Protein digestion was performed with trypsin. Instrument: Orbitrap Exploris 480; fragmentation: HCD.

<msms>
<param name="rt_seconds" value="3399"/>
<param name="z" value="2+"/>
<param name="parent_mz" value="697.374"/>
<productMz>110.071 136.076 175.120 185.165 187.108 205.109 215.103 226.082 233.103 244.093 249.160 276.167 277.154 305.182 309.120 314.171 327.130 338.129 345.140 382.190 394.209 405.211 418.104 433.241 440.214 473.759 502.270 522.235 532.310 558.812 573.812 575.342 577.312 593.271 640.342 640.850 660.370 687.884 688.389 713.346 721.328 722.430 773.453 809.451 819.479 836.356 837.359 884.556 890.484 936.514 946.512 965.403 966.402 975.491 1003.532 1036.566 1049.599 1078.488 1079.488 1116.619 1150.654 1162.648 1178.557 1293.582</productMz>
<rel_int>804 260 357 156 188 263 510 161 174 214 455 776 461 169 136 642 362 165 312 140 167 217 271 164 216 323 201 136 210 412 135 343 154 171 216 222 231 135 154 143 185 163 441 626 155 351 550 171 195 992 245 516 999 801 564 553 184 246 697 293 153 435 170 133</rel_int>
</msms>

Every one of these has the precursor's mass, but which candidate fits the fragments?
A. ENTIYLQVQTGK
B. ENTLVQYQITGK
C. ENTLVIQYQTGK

(A)

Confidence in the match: high
Marked peaks: 936.514: y8 | 773.453: y7 | 327.130: b3-H2O | 345.140: b3 | 136.076: imm Y | 660.370: y6 | 405.211: internal-YLQ | 440.214: b4-H2O | 244.093: b2 | 532.310: y5 | 187.108: y2-NH3 | 1049.599: y9 | 305.182: y3 | 433.241: y4 | 226.082: b2-H2O | 1150.654: y10
Probably mixed in: LYLGHSYVTAIR, 2+, precursor 696.89. Ions: 175.120: y1 | 277.154: b2 | 809.451: y7 | 946.512: y8 | 1003.532: y9 | 1116.619: y10